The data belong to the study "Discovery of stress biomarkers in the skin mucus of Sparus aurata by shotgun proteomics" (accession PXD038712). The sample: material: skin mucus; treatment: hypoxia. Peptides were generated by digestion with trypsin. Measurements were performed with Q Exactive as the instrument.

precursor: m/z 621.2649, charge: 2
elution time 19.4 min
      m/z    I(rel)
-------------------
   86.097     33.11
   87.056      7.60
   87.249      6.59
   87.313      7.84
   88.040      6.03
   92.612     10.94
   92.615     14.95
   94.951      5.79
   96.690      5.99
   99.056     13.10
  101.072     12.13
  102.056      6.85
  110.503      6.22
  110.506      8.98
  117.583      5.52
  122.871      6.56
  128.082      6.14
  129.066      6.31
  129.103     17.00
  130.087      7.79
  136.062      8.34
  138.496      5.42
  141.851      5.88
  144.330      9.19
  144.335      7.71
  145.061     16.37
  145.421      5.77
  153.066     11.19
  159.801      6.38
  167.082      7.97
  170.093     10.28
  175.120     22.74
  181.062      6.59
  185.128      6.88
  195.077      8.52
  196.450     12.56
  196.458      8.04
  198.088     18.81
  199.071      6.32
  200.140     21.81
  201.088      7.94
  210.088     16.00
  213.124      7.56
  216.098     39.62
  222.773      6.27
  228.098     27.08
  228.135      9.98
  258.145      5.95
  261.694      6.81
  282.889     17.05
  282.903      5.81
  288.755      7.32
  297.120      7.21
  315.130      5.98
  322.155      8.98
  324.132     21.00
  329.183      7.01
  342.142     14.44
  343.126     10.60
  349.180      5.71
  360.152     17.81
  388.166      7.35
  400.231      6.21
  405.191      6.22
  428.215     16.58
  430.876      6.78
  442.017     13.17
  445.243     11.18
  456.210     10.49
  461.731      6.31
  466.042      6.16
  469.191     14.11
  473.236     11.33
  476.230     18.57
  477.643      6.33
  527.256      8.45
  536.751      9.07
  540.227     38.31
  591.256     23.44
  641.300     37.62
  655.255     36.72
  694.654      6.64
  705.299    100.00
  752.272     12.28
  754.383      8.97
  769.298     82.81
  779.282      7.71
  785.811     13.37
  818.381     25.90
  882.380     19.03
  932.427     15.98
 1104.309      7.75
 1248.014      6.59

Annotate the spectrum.
86.097 L/I immonium, 87.056 N immonium, 88.040 D immonium, 145.061 b2+, 175.120 y1+, 228.098 b3-H2O+, 322.155 y2+, 329.183 internal TNI, 342.142 b4-H2O+, 343.126 b4-NH3+, 360.152 b4+, 405.191 y3-CH4SO+, 445.243 a5+, 456.210 b5-NH3+, 469.191 y3+, 473.236 b5+, 476.230 y4-CH4SO+, 540.227 y4+, 591.256 y5-CH4SO+, 655.255 y5+, 705.299 y6-CH4SO+, 752.272 y6-NH3+, 769.298 y6+, 818.381 y7-CH4SO+, 882.380 y7+, 932.427 y8-CH4SO+

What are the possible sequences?
GSTNINDAM[+15.9949]M[+15.9949]R
Confidence in the match: 0.99
Runners-up: none close

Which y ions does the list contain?
y1, y2, y3, y4, y5, y6 and y7.

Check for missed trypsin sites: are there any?
None were missed.